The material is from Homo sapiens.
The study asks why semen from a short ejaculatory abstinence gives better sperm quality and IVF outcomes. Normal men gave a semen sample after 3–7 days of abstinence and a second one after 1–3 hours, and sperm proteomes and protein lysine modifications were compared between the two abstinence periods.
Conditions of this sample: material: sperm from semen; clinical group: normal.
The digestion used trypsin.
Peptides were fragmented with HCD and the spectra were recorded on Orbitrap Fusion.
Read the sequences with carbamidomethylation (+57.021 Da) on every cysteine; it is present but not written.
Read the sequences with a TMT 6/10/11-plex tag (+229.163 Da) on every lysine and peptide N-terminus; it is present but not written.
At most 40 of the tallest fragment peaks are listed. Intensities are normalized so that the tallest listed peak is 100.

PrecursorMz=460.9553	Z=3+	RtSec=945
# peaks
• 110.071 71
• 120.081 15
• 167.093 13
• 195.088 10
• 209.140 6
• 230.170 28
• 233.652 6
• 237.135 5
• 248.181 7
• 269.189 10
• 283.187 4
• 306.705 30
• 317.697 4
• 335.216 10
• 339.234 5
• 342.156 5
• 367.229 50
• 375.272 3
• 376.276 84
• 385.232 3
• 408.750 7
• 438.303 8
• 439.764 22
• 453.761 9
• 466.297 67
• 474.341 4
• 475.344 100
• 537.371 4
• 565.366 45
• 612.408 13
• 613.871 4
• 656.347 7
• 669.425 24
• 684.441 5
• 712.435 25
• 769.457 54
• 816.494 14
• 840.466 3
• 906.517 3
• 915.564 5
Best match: HVVFGHVK - very high
PTMs: only the fixed ones | Elemental formula: C60[13C]8H107N15[15N]2O13 | Precursor mass error: -0.2 ppm | Share of listed intensity explained: 92% | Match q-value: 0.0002 | From protein: Peptidyl-prolyl cis-trans isomerase F, mitochondrial (PPIF, P30405) | Order not fixed by the main ion series: none
Interpreted peaks:
| m/z | ion |
|---|---|
| 475.344 | y2 |
| 376.276 | y1 |
| 110.071 | H immonium |
| 466.297 | b2 |
| 769.457 | b5 |
| 367.229 | b1 |
| 565.366 | b3 |
| 306.705 | y3^2 |
| 230.170 | tag ion |
| 712.435 | b4 |
| 669.425 | y4 |
| 120.081 | F immonium |
| 816.494 | y5 |
| 167.093 | internal GH-28 |
| 612.408 | y3 |
| 195.088 | internal GH |
| 335.216 | y4^2 |
| 453.761 | b6^2 |
| 438.303 | a2 |
| 408.750 | y5^2 |
| 209.140 | internal HV-28 |
| 233.652 | b2^2 |
| 342.156 | internal FGH |
| 339.234 | a1 |
| 237.135 | internal HV |
| 684.441 | a4 |
| 915.564 | y6 |
| 537.371 | a3 |
| 283.187 | b3^2 |
| 385.232 | b5^2 |
| 906.517 | b6 |